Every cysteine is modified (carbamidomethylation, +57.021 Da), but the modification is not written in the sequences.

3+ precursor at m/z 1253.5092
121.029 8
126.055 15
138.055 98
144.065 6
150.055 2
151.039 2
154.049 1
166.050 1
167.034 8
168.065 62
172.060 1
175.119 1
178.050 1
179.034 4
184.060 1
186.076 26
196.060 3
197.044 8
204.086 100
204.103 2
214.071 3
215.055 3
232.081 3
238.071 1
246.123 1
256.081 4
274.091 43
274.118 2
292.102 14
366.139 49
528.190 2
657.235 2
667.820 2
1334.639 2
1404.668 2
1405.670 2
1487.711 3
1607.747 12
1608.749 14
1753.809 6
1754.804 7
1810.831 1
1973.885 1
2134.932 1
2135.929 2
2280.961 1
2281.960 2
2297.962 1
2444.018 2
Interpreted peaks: -
Candidate: no peptide assigned
Observed mass: 3757.506 Da

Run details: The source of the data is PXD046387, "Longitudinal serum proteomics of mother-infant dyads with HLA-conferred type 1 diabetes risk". Sample origin: Homo sapiens. Sample details: material: serum; clinical group: HLA-conferred type 1 diabetes risk; time: time of delivery. Digestion protease: trypsin. Data were collected with HCD fragmentation on Q Exactive HF.